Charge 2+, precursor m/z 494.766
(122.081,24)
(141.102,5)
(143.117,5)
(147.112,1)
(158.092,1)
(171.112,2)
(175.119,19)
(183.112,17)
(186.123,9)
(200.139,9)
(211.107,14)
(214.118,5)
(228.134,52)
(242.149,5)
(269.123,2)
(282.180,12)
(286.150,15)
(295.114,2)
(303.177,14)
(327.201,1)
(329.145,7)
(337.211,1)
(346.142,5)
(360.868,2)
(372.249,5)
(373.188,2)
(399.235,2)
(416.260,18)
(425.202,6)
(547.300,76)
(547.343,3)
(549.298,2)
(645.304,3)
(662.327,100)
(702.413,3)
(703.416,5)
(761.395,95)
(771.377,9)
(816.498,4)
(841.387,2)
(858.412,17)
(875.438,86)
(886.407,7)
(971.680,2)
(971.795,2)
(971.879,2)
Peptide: INVDMIQR
Est. probability: 0.99
Molecular formula: C41H73N13O13S | Explained intensity: 83% | Backbone bonds with an ion: 7 of 7 | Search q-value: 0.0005 | Order taken from the database: none
Marked peaks: y1-NH3 = 158.092, y1 = 175.119, int. NV-CO = 186.123, a2 = 200.139, b2-NH3 = 211.107, int. NV = 214.118, b2 = 228.134, int. IQ = 242.149, y2-NH3 = 286.150, y2 = 303.177, b3 = 327.201, int. NVD = 329.145, int. VDM = 346.142, int. MIQ = 373.188, y3-NH3 = 399.235, y3 = 416.260, b4-NH3 = 425.202, y4 = 547.300, y5-NH3 = 645.304, y5 = 662.327, y6 = 761.395, y7-NH3 = 858.412, y7 = 875.438

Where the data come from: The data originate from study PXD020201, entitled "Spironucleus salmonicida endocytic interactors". Sample species: Spironucleus salmonicida. Conditions of this sample: extract: native anti-HA co-immunoprecipitation eluate. Proteins were digested with trypsin. The data come from Orbitrap Fusion Lumos.